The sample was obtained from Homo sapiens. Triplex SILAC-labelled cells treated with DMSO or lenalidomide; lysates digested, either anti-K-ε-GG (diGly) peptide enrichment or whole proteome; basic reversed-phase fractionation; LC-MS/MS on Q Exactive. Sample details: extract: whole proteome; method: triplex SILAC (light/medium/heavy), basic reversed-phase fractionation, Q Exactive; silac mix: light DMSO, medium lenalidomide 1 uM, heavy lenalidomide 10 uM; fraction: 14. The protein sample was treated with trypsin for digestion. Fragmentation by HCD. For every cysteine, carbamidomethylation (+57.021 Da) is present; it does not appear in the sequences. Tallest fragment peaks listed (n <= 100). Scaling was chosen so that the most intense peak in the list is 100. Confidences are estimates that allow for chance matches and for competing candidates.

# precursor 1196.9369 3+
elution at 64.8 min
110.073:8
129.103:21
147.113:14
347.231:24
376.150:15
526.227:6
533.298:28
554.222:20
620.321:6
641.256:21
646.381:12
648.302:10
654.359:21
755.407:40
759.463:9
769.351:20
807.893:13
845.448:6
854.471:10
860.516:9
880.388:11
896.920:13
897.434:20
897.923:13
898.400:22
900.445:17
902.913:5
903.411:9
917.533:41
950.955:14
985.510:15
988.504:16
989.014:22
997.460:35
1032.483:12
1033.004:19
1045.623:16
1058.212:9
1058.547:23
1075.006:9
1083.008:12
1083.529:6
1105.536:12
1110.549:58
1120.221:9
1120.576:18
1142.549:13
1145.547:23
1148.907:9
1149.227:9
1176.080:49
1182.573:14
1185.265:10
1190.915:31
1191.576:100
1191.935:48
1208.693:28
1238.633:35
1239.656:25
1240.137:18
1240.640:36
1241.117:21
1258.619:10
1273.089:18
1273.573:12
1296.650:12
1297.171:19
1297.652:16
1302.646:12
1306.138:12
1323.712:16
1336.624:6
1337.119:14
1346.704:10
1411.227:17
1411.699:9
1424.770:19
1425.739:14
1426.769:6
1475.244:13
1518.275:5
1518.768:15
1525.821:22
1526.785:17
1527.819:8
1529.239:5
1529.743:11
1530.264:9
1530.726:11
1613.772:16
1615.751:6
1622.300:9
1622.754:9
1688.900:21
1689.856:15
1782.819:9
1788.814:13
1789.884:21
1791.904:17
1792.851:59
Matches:
1. TEGEHSKEVIKPYDWTYTTDYKGTLLGESLK (0.99)
Formula: C162H246N38O54; Bond coverage: 22 of 30; Protein's organism: Homo sapiens; Observed mass: 3587.789 Da; Order not shown by the fragments: T1-H5, P12-D14, G27-E28, S29-L30
Identified fragments:
  1110.55 b10
  1176.08 y20^2
  917.53 y9
  1240.64 y21^2 13C
  1238.63 b11
  997.46 b9
  1190.92 parent-18^3
  533.30 y5
  1208.69 y11
  347.23 y3
  1525.82 y14
  989.01 y17^2 13C
  898.40 b8
  641.26 b6
  129.10 y1-18
  1688.90 y15
  769.35 b7
  554.22 b5
  1424.77 y13
  1240.14 y21^2
  900.45 b15^2
  1323.71 y12
  1045.62 y10
  988.50 y17^2
  1613.77 b14
  376.15 PYD internal
  1518.77 y26^2 13C
  147.11 y1
  1337.12 b22^2 13C
  950.96 b16^2
  1032.48 b17^2
  1296.65 y22^2
  1083.01 b18^2
  646.38 y6
  880.39 b8-18
  759.46 y7
  1782.82 b15-17
  860.52 y8
  110.07 imm. H
  526.23 a5
  1336.62 b22^2
  1518.28 y26^2